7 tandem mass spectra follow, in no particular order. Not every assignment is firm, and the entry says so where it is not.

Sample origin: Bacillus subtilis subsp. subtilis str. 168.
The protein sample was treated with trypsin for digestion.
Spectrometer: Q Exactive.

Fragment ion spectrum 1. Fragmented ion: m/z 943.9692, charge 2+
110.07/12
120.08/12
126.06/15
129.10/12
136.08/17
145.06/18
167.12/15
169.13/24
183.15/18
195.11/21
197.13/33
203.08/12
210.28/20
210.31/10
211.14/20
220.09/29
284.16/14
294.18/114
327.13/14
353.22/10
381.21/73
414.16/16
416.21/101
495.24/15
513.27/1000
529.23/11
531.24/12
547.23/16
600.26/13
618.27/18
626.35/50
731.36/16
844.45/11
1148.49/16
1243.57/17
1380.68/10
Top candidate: ENTSVSSGDTVAIIPPVSGG (probable)
Formula: C79H131N21O32
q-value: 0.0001
Interpreted peaks:
  220.09 y3
  416.21 y5
  513.27 y6
  626.35 y7
  531.24 b5
  618.27 b6
  327.13 b3-H2O
  414.16 b4-H2O
  600.26 b6-H2O
  145.06 int SG
  167.12 int PP-CO
  169.13 int PV-CO
  183.15 int IP-CO
  195.11 int PP
  197.13 int PV
  211.14 int IP
  284.16 int PVS
  294.18 int PPV
  381.21 int PPVS

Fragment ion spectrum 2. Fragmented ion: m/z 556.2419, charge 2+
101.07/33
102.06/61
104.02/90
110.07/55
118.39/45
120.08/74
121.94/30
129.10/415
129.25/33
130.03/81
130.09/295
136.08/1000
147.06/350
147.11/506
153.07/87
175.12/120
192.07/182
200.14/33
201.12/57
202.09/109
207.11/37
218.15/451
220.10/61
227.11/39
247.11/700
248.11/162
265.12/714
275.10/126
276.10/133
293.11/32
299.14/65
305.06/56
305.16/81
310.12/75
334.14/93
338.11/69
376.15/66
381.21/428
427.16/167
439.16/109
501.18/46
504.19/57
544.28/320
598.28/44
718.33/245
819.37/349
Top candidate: EYTC[+71.0371]YYAK (probable)
Interpreted peaks:
  147.11 y1
  218.15 y2
  381.21 y3
  544.28 y4
  718.33 y5
  819.37 y6
  293.11 b2
  129.10 y1-H2O
  130.09 y1-NH3
  200.14 y2-H2O
  201.12 y2-NH3
  275.10 b2-H2O
  376.15 b3-H2O
  102.06 a1
  265.12 a2
  248.11 int TC[+71.0371]-CO
  276.10 int TC[+71.0371]
  310.12 int C[+71.0371]Y-CO
  338.11 int C[+71.0371]Y
  501.18 int C[+71.0371]YY
  136.08 imm(Y)

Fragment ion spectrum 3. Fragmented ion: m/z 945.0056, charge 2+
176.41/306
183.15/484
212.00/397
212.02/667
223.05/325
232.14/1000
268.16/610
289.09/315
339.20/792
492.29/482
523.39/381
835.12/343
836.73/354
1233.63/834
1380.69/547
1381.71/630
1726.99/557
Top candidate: LGPLQFGQSQGGQVFLGR (probable)
Formula: C85H133N25O24
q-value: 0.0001
Interpreted peaks:
  232.14 y2
  492.29 y4
  1233.63 y12
  1380.69 y13
  268.16 b3
  339.20 int PLQ

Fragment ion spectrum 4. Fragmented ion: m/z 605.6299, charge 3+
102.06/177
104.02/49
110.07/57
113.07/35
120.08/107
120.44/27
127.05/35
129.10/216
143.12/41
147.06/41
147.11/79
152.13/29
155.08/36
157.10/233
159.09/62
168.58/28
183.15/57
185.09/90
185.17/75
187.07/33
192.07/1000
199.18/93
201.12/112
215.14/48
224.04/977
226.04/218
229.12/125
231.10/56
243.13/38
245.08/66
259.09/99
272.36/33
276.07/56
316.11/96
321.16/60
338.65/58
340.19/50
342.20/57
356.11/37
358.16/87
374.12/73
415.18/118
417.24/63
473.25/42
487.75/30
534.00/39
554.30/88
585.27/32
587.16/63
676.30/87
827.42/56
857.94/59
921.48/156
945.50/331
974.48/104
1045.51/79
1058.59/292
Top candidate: SPIEDEVAFC[+71.0371]VHAAQK (probable)
Interpreted peaks:
  147.11 y1
  417.24 y4
  554.30 y5
  827.42 y7
  974.48 y8
  487.75 y8²⁺
  1045.51 y9
  185.09 b2
  129.10 y1-H2O
  157.10 a2
  102.06 imm(E)
  110.07 imm(H)
  120.08 imm(F)

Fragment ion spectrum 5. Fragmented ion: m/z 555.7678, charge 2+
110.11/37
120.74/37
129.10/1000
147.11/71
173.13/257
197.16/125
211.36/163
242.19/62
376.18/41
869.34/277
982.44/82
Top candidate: KLTSMC[+71.0371]NDK (probable)
Interpreted peaks:
  147.11 y1
  376.18 y3
  869.34 y7
  982.44 y8
  242.19 b2
  129.10 y1-H2O

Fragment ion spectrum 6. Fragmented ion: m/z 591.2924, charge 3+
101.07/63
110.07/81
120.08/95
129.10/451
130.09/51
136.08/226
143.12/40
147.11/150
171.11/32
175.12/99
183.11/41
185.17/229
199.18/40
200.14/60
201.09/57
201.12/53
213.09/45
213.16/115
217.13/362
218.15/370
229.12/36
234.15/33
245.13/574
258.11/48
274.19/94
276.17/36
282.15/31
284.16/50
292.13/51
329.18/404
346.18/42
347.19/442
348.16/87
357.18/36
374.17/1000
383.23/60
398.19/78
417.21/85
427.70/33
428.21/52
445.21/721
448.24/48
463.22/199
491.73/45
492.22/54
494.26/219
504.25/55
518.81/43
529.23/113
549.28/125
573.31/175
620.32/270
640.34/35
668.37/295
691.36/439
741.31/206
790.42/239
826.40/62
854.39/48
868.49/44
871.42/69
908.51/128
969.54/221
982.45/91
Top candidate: IM[+15.9949]HMPDLQVAATC[+71.0371]VR (likely) or IMHM[+15.9949]PDLQVAATC[+71.0371]VR (unlikely)
The fragments leave the site open.
Interpreted peaks for the first candidate:
  175.12 y1
  274.19 y2
  448.24 y3
  549.28 y4
  620.32 y5
  691.36 y6
  346.18 y6²⁺
  790.42 y7
  398.19 b3
  529.23 b4
  741.31 b6
  854.39 b7
  427.70 b7²⁺
  982.45 b8
  491.73 b8²⁺
  826.40 a7
  357.18 int DLQ
  101.07 imm(Q)
  110.07 imm(H)

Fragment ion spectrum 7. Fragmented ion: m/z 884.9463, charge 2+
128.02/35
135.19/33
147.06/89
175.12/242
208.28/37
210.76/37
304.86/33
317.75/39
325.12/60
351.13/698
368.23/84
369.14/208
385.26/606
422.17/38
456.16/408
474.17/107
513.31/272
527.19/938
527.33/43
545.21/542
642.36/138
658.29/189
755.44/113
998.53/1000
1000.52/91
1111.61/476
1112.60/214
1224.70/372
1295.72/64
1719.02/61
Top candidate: [-17.0265]-QSC[+71.0371]TALIDQLEQPIR (probable)
Interpreted peaks:
  175.12 y1
  385.26 y3
  513.31 y4
  642.36 y5
  755.44 y6
  998.53 y8
  1111.61 y9
  1224.70 y10
  1295.72 y11
  474.17 b4
  545.21 b5
  658.29 b6
  368.23 y3-NH3
  456.16 b4-H2O
  527.19 b5-H2O